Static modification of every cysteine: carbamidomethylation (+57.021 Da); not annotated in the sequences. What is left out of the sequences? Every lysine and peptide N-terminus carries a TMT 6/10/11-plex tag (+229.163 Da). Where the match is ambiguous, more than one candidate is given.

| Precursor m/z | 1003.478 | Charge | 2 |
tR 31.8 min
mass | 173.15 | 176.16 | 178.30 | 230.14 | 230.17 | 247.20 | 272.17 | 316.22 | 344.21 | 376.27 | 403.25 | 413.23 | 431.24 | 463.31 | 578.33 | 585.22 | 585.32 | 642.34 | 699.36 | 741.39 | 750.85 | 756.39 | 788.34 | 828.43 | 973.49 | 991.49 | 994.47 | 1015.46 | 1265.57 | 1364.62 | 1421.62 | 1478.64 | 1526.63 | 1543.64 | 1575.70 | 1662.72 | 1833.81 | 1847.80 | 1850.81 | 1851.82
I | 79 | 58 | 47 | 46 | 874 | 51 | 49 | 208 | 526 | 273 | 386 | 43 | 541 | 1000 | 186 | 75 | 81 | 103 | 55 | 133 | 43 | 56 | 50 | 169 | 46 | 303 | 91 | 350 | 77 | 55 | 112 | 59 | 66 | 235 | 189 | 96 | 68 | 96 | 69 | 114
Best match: NSPGGGGGSDYSYDSK
Match confidence: 0.99
Mods: only the fixed ones | Formula: C79[13C]8H130N20[15N]2O32 | Share of listed intensity explained: 88% | Cleavages seen: 13 of 15 | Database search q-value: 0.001 | Species: Mus musculus | Precursor neutral mass: 2004.941 Da | Residues whose order the peaks leave open: G8-D10
Ions assigned:
- 230.17: whole tag
- 316.22: a(1)
- 344.21: b(1)
- 376.27: y(1)
- 403.25: a(2)
- 413.23: b(2)-18
- 431.24: b(2)
- 463.31: y(2)
- 578.33: y(3)
- 585.32: b(4)
- 642.34: b(5)
- 699.36: b(6)
- 741.39: y(4)
- 756.39: b(7)
- 828.43: y(5)
- 973.49: y(6)-18
- 991.49: y(6)
- 994.47: parent-18^2
- 1015.46: b(10)
- 1265.57: b(12)
- 1364.62: y(11)
- 1421.62: y(12)
- 1478.64: y(13)
- 1526.63: b(14)-17
- 1543.64: b(14)
- 1575.70: y(14)
- 1662.72: y(15)

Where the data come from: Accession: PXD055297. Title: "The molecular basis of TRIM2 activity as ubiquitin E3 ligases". The study's record names Homo sapiens and Mus musculus. Sample conditions: method: TMT isobaric labelling, high pH reversed-phase fractionation, nanoLC-MS/MS DDA; fraction: fraction 7. Digested with trypsin. For these spectra the fragmentation method was HCD.